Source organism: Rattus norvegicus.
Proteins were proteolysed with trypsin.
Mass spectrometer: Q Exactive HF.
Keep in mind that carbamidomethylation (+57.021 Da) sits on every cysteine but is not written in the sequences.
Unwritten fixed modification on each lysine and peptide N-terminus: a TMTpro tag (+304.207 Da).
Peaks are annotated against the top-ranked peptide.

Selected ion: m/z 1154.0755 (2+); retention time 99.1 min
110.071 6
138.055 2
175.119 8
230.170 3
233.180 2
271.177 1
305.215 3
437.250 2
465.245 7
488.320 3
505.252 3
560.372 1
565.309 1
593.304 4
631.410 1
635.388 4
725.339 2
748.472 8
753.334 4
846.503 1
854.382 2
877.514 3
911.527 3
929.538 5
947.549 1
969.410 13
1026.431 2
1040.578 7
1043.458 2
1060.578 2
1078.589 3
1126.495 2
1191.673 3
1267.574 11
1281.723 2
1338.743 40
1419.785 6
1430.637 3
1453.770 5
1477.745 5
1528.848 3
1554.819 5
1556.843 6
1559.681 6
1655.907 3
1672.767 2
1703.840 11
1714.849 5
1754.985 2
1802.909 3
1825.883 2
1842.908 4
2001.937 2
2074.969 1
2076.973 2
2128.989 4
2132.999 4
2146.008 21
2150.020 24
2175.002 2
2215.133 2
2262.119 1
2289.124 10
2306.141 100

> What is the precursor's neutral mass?
Computed: 2306.136 Da. Method: (m/z − 1.00728) × 2.

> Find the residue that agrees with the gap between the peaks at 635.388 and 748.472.
The spacing comes out at 113.084. That corresponds to leucine or isoleucine (L/I), residue mass 113.084.

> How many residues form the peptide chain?
16 amino acid residues.

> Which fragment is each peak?
y11 (1338.743) | b5 (969.410) | b8 (1267.574) | y1 (175.119) | y6 (748.472) | b1 (465.245) | y8 (1040.578) | b10 (1559.681) | y14 (1714.849) | y12 (1453.770) | y13 (1554.819) | y5 (635.388) | b2 (593.304) | b3 (753.334) | y15 (1842.908) | b9 (1430.637) | y7 (877.514) | whole tag (305.215) | y4 (488.320) | b4 (854.382) | a1 (437.250) | b14-H2O (2001.937) | b6 (1026.431) | a3 (725.339) | y15-NH3 (1825.883) | b11 (1672.767) | y10 (1281.723) | y2-NH3 (271.177) | a2 (565.309)

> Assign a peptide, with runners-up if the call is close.
CQCTDGQIYEIFSLIR - 99%

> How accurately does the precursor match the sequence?
A theoretical m/z of 1154.0753 puts the error at +0.2 ppm.